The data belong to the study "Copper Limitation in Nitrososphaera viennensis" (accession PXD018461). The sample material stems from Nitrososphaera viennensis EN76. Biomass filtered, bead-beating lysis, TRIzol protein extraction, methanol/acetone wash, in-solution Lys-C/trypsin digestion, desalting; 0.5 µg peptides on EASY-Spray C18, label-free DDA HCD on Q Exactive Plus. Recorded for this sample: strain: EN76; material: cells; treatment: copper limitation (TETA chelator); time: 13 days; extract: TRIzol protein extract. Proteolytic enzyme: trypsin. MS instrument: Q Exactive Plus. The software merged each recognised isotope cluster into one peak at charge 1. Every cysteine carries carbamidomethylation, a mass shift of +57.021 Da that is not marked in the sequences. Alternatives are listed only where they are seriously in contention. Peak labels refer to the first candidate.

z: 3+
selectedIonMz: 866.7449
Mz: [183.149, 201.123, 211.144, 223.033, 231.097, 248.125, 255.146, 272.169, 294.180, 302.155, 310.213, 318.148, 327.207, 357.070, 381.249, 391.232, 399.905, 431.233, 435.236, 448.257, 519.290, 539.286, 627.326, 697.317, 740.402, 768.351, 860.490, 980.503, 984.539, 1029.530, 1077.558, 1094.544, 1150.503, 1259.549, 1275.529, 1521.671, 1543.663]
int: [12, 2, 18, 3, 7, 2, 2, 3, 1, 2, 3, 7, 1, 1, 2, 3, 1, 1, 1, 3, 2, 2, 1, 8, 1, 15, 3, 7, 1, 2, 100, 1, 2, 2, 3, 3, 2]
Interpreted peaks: 183.149 -> PL-CO internal; 211.144 -> PL internal; 255.146 -> y2-NH3; 272.169 -> y2; 302.155 -> VAM internal; 310.213 -> VPL internal; 318.148 -> b3; 381.249 -> PLVA internal; 431.233 -> b4; 435.236 -> y3; 539.286 -> y9(2+); 697.317 -> y5; 768.351 -> y6; 980.503 -> y8; 1077.558 -> y9; 1521.671 -> b13
Putative IDs:
#1 LGM(+15.99)IADKCDEWSVPLVAMMYPR	probable, 90%
Modified residues: oxidation on M3
Elemental formula: C114H180N28O33S4
Backbone bonds with an ion: 8 of 21
From protein: 2-amino-3,7-dideoxy-D-threo-hept-6-ulosonate synthase (aroGFH, A0A060HNK9)
Protein positions: 123-144
Observed mass: 2597.213 Da
Residues the ladder does not order: L1-M3, A5-V13, L15-V16, P21-R22